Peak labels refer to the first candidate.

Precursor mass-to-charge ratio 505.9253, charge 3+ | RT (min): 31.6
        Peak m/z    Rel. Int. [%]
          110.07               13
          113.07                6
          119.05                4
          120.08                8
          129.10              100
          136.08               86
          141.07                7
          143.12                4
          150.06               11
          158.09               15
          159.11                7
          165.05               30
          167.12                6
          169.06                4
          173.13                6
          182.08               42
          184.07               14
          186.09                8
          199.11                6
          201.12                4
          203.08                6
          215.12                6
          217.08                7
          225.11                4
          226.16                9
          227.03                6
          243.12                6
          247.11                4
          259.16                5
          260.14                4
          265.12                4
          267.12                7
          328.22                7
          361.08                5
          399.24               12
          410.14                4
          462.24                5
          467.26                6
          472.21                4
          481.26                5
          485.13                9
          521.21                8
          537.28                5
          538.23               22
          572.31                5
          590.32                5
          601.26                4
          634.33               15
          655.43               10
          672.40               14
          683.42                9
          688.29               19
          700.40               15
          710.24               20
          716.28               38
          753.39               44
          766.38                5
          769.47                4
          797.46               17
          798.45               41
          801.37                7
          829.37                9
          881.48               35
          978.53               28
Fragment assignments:
Imm-Y 136.08
y6 753.39
y1 182.08
y7 881.48
y8 978.53
b4 538.23
y5-H2O 634.33
internal PKTRSL 683.42
b4-NH3 521.21
b2-NH3 243.12
y8-NH3²⁺ 481.26
b2 260.14
internal MYD 410.14
Rank 1: KMYDPKTRSLNY, 90%
PTMs: none
Formula: C67H106N18O20S
Precursor error: -0.7 ppm
Explained intensity: 35%
Bond coverage: 5 of 11
Source protein: Ubiquitin carboxyl-terminal hydrolase 7 (USP7, Q93009)
Position in protein: 690-701
Protein's organism: Homo sapiens
Measured neutral mass: 1514.754 Da

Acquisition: Source organism: Homo sapiens. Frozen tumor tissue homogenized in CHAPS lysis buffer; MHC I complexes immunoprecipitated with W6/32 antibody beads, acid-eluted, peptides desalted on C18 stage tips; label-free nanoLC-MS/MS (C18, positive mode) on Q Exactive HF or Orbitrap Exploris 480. Sample details: material: lung tumor tissue; clinical group: non-small cell lung carcinoma; extract: MHC class I immunoprecipitation (W6/32), eluted peptides. Protease treatment was omitted before the peptides were measured.